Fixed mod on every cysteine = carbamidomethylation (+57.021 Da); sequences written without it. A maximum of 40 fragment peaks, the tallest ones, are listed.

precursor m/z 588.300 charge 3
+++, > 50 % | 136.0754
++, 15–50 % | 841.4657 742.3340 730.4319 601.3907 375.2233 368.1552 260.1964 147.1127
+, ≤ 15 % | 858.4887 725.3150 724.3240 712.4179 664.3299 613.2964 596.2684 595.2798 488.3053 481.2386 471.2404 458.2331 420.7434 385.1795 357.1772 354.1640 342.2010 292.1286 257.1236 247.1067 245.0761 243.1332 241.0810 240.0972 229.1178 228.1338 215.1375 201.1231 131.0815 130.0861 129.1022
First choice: QQQLDEYQELLDIK (almost certain, 99%)
Cleavages seen: 11 of 13
Protein match: Prelamin-A/C (LMNA, P02545)
Residues: 353-366
Protein's organism: Homo sapiens
Precursor neutral mass: 1761.878 Da
Residues whose order the peaks leave open: L4-D5
Identified fragments: {"y1": 147.1127, "y2": 260.1964, "y3": 375.2233, "y4": 488.3053, "y5": 601.3907, "y6": 730.4319, "y7": 858.4887, "b2": 257.1236, "b3": 385.1795, "b5": 613.2964, "b6": 742.3340, "y1-H2O": 129.1022, "y1-NH3": 130.0861, "y6-H2O": 712.4179, "y7-NH3": 841.4657, "y7-H2O(2+)": 420.7434, "b2-NH3": 240.0972, "b3-NH3": 368.1552, "b4-NH3": 481.2386, "b5-H2O": 595.2798, "b5-NH3": 596.2684, "b6-H2O": 724.3240, "b6-NH3": 725.3150, "internal LD-CO": 201.1231, "internal EL-CO": 215.1375, "internal LD": 229.1178, "internal EL": 243.1332, "internal DE": 245.0761, "internal YQ": 292.1286, "internal LLD": 342.2010, "internal QLD": 357.1772, "internal ELLD": 471.2404, "Imm-Y": 136.0754}

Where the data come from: Origin (species): Homo sapiens. Recorded for this sample: run type: fraction series; material: primary fibroblasts, quiescent; genotype: mixed 1:1: Atg5 knockout and wild type with vector; method: SILAC 13C6 Arg/Lys heavy (wild type) vs light (Atg5-/-), high-pH fractionation, Q Exactive; silac mix: heavy wild type plus vector, light Atg5-/-; fraction: fraction 2. The fragments were produced by HCD.